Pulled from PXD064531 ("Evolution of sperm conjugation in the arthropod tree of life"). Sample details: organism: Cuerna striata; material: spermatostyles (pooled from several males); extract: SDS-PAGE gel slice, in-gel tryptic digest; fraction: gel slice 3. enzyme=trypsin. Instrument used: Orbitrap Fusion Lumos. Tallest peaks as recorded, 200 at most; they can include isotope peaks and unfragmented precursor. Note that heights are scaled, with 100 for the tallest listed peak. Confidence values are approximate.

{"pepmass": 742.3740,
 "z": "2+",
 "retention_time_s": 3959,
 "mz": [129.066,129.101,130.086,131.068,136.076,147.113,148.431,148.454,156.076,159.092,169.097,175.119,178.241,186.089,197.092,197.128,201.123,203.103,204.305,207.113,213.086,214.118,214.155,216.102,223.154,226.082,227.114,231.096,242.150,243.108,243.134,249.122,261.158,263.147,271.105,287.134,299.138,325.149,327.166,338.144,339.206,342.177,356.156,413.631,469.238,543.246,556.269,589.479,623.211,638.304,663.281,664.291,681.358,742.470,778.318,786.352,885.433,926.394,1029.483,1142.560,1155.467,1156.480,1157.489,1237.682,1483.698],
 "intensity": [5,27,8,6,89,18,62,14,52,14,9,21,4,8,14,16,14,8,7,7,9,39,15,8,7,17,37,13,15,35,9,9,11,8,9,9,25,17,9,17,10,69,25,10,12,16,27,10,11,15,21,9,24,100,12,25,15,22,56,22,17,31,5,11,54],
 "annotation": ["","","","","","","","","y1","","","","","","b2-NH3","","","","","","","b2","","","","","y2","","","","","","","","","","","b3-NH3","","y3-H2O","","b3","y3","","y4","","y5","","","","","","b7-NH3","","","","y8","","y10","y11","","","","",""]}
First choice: VNQIGSVTESIEAH, very high
Theoretical neutral mass: 1482.7314 Da
Mass error: +1.4 ppm
Share of listed intensity explained: 32%
Source protein: Enolase (g.32430, A0A1B6FWI2)
Position in protein: 252-265
Observed mass: 1482.733 Da
Specificity: one end was not made by the enzyme